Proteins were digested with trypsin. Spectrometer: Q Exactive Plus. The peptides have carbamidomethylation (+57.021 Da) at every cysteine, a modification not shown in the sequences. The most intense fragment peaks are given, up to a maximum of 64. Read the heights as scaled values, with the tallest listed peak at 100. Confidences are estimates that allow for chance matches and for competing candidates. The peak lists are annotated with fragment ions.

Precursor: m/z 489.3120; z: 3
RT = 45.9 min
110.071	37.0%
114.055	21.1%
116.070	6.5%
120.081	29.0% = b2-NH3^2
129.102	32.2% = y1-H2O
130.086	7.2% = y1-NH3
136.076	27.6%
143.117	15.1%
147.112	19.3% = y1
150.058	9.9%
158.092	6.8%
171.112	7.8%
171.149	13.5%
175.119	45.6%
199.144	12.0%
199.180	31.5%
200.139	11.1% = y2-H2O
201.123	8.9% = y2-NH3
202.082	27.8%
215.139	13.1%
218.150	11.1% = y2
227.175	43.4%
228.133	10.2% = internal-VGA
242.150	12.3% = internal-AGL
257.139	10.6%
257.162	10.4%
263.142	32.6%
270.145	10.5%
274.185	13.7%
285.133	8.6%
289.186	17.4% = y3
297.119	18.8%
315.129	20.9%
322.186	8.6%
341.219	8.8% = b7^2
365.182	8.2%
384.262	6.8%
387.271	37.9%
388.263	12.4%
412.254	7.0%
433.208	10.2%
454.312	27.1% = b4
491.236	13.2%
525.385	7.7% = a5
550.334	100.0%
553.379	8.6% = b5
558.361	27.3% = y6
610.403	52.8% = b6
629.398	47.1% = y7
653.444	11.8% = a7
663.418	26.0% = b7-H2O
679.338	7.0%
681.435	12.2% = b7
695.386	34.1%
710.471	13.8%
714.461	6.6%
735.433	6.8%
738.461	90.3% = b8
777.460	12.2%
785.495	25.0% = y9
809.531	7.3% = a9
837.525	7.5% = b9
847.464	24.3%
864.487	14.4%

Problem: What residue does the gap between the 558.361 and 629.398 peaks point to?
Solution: Between the peaks lies a gap of 71.037, matching alanine (A), for which the residue mass is 71.037.

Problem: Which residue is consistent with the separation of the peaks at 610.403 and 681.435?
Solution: The gap comes to 71.032. The residue that fits is alanine (A), residue mass 71.037.

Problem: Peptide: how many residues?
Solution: It has 16 residues.

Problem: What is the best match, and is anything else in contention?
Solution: RVVVVGAGVAGLVAAK - firm

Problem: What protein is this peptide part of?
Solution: Interleukin 4 induced 1 (IL4I1, A0AC11BKJ6), residues 126 to 141; it is shared, with other genes numbering 1.

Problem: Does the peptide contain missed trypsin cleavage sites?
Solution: 1 altogether: after R1.

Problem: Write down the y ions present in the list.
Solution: y1, y2, y3, y6, y7 and y9.

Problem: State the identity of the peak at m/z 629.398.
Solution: m/z 629.398, ion y7, the last 7 residues (AGLVAAK), charge 1+.